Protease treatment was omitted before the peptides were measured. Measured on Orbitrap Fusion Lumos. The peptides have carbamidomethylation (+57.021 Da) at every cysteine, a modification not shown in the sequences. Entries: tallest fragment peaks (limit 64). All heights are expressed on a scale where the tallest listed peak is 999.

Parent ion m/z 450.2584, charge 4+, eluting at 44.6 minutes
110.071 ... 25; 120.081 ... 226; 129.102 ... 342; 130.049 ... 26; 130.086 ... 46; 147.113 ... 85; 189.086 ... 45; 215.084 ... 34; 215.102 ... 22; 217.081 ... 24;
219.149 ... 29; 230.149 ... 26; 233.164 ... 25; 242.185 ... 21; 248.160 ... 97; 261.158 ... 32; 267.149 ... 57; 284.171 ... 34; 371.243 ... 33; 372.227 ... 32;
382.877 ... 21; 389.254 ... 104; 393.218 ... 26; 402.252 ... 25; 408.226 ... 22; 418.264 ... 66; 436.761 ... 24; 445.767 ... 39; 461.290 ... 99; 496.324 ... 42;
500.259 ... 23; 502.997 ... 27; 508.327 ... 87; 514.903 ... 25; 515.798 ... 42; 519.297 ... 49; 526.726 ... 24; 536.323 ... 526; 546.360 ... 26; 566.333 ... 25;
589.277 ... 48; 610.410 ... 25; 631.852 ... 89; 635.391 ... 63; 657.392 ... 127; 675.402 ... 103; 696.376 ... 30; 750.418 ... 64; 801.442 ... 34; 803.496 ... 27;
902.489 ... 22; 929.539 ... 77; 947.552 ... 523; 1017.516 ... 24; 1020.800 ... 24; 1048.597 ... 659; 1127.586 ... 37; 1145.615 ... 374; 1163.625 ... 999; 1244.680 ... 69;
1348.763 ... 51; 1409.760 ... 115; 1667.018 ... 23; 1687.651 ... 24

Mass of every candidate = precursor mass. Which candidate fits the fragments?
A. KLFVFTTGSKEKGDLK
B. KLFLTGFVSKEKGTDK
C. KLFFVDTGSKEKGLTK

Best fit: C
Ion types: b and y; matched: 6 for A, 4 for B and 18 for C.

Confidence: 99%
Fragment annotation: F immonium (120.08), y1-H2O (129.10), y1-NH3 (130.09), y1 (147.11), int DT-CO (189.09), int VD (215.10), int DT (217.08), y2-H2O (230.15), int LF-CO (233.16), b2 (242.19), y2 (248.16), int LF (261.16), b3-H2O (371.24), b3-NH3 (372.23), b3 (389.25), y7²⁺ (402.25), int LFF (408.23), y4 (418.26), y8-H2O²⁺ (436.76), y8²⁺ (445.77), a4 (508.33), y10-H2O²⁺ (515.80), b4-NH3 (519.30), b4 (536.32), y5 (546.36), y12²⁺ (631.85), b5 (635.39), y6-H2O (657.39), y6 (675.40), y13-H2O²⁺ (696.38), b6 (750.42), y7 (803.50), y9-H2O (929.54), y9 (947.55), y10 (1048.60), y11-H2O (1145.62), y11 (1163.63), y12-H2O (1244.68), y13 (1409.76)